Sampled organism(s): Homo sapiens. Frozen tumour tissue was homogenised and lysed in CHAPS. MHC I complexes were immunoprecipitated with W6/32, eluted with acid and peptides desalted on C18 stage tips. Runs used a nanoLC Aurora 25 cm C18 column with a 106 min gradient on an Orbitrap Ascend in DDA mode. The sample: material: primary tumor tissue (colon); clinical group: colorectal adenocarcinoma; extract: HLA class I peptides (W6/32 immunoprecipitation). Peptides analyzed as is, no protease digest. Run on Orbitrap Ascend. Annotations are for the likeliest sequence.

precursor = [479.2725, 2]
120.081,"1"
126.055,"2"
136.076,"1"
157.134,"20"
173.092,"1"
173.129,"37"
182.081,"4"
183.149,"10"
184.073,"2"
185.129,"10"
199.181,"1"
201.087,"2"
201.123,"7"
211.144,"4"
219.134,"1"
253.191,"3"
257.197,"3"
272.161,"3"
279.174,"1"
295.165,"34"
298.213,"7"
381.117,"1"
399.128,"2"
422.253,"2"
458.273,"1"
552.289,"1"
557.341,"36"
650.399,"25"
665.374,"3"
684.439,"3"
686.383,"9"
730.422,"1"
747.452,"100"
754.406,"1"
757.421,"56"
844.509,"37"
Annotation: 173.129: a2; 201.123: b2; 272.161: b3; 279.174: y5++; 557.341: y5; 686.383: y6; 757.421: y7
Proposed peptide: SLAEPRVSV (probable)
PTMs: none
Precursor error: +1.4 ppm
Share of listed intensity explained: 34%
Protein: Fatty acid synthase (FASN, P49327)